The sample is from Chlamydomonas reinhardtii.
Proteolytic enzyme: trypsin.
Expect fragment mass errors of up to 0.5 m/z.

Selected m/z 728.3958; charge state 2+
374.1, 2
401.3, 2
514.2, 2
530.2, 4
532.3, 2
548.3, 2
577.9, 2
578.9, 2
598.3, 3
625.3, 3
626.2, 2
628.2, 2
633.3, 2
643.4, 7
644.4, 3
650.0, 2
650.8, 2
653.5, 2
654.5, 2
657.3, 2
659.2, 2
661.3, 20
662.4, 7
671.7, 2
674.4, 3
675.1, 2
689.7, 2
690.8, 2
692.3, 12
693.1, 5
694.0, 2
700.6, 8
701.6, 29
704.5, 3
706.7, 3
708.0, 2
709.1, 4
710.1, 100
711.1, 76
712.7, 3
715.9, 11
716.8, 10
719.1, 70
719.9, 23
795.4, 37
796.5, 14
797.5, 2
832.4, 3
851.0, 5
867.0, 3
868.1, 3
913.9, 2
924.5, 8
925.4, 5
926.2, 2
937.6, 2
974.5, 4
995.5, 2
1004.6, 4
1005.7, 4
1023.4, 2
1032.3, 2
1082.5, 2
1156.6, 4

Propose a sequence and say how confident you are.
LFLSAEPPPSLER
Match probability: 99%

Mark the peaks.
{"precursor-H2O++": 719.1, "y7": 795.4, "b6": 661.3, "y7 13C": 796.5, "b6-H2O": 643.4, "b6 13C": 662.4, "b6-H2O 13C": 644.4, "b5": 532.3, "y10": 1082.5, "y9": 995.5}

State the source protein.
Dynein beta chain, flagellar outer arm (ODA4, Q39565), residues 4060 to 4072; number of other genes with the same peptide: 1.

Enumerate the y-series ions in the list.
y7, y9 and y10.

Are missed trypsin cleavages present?
Zero.